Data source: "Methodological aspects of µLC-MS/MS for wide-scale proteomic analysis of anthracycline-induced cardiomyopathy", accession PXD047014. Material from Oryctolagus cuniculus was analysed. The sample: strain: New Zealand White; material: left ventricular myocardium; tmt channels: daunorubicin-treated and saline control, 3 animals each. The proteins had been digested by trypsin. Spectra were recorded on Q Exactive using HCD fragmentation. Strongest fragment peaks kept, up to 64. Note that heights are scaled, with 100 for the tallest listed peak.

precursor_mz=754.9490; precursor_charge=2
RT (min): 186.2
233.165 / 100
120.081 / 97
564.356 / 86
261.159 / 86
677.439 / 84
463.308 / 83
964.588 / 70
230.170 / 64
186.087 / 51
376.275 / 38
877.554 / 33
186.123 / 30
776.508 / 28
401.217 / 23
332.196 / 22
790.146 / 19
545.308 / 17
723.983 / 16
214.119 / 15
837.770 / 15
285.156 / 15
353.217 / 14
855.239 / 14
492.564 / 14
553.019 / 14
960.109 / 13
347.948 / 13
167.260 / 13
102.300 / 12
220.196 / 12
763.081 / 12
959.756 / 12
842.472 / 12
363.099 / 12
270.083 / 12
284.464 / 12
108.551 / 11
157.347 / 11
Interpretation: FLANVSTVLTSK(tmt) (99%)
Molecular formula: C66[13C]4H118N15[15N]O20
Monoisotopic mass: 1507.8813 Da
Precursor mass error: +1.4 ppm
Cleavages seen: 9 of 11
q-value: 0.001
Observed mass: 1507.883 Da
Residues the ladder does not order: F1-L2, N4-V5
Peak assignments: y1 376.275 | y2 463.308 | y3 564.356 | y4 677.439 | y5 776.508 | y6 877.554 | y7 964.588 | b2 261.159 | b3 332.196 | b5 545.308 | a2 233.165 | int AN 186.087 | int NV-CO 186.123 | int NV 214.119 | int ANV 285.156 | Imm-F 120.081 | cleaved tag 230.170